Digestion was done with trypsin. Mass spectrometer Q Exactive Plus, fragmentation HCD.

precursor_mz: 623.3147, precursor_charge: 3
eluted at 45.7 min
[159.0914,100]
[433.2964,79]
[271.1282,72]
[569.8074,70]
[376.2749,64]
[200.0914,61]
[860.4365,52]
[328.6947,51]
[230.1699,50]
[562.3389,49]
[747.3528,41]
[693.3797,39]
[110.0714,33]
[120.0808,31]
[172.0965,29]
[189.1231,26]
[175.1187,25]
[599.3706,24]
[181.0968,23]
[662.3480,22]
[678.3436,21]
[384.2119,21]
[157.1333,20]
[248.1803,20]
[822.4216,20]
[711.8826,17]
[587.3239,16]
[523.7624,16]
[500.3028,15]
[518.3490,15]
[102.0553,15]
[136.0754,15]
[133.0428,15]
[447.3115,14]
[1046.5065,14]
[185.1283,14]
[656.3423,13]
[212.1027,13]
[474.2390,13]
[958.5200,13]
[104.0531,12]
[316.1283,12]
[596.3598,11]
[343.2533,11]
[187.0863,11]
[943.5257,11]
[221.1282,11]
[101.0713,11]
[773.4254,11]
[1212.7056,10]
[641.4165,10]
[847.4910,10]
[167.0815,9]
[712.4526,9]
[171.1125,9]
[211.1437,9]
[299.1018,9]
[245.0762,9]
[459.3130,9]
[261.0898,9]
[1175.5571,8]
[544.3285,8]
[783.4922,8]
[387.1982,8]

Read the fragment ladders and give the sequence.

The precursor ion (m/z 623.3147, charge 3+) has a neutral mass of 1866.922 Da.

y ladder (C-terminus first), start = water + proton (19.018):
y1 376.2749: +357.2571 = K(+229.16)
y2 433.2964: +57.0215 = G
y3 562.3389: +129.0425 = E
y4 693.3797: +131.0408 = M
y5 822.4216: +129.0419 = E
Delta (MH+ - last y): 1045.51 = a gap (residues unknown)

In the b series, reading runs from the N-terminus and begins at a proton (1.007):
b2 474.2390: +473.2317 = a gap that could be D + E, or M(+15.99) + P, after taking off the terminal +229.16
b3 587.3239: +113.0849 = L/I
b4 747.3528: +160.0289 = C(+57.02)
b5 860.4365: +113.0837 = L/I
b6 1046.5065: +186.0700 = W
b7 1175.5571: +129.0506 = E

Reading, N- to C-terminus: (473.2317 Da)LC[Carbamidomethyl]LWEMEGK[TMT6plex] (unresolved stretches are given as masses). Any L could be I.

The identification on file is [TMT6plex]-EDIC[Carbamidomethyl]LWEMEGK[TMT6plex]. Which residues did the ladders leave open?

[TMT6plex]-ED weighs 473.232, for the gap of 473.2317.
The whole peptide comes to 1866.926 Da, against 1866.922 measured.

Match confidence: 99%
Peak identities: 159.0914: immonium W | 433.2964: y2 | 376.2749: y1 | 860.4365: b5 | 230.1699: cleaved tag | 562.3389: y3 | 747.3528: b4 | 693.3797: y4 | 822.4216: y5 | 587.3239: b3 | 102.0553: immonium E | 133.0428: immonium C(cam) | 1046.5065: b6 | 474.2390: b2 | 104.0531: immonium M | 1175.5571: b7 | 544.3285: y3-H2O